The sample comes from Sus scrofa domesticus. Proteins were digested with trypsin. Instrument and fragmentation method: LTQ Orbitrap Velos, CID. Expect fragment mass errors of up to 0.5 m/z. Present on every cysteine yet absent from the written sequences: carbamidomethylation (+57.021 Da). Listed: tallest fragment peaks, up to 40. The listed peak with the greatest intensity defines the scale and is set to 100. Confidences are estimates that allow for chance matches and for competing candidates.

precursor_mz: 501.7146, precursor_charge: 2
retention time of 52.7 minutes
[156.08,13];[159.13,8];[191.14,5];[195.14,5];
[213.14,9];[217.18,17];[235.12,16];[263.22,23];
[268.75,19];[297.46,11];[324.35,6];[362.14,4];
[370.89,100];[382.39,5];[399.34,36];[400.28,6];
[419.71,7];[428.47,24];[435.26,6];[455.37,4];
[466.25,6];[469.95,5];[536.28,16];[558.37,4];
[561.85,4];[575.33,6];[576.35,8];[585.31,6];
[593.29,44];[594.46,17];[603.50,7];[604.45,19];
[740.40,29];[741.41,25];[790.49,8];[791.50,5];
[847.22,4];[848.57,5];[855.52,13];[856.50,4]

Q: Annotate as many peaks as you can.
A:
156.08	y1
213.14	y2
399.34	y3
536.28	y4
268.75	y4(2+)
593.29	y5
297.46	y5(2+)
740.40	y6
370.89	y6(2+)
855.52	y7
428.47	y7(2+)
263.22	b2
604.45	b5
790.49	b6
195.14	y2-H2O
575.33	y5-H2O
235.12	a2
382.39	a3
159.13	immonium W
400.28	y3 iso1
594.46	y5 iso1
791.50	b6 iso1
856.50	y7 iso1

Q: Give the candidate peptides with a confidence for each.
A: FDFGHWGH
How sure: confident

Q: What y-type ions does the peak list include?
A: y1, y2, y3, y4, y5, y6 and y7.

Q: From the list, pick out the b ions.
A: b2, b5 and b6.